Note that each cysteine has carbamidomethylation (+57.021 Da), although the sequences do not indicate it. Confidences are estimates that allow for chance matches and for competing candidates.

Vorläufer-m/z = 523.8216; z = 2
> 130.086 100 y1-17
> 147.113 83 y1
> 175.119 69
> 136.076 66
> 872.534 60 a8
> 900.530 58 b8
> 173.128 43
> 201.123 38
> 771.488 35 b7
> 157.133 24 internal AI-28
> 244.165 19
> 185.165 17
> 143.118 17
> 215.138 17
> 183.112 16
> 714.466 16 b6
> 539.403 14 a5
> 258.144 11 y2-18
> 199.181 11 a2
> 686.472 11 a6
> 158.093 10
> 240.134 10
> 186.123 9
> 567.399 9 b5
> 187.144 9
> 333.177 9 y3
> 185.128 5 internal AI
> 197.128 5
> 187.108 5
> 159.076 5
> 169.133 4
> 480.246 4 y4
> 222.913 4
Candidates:
  LLRAIFGEK, 0.98
PTMs: none | Explained intensity: 55% | Bond coverage: 4 of 8 | Observed mass: 1045.629 Da | Order not fixed by the main ion series: L1-I5

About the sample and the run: Protease used: trypsin. Recorded on Q Exactive.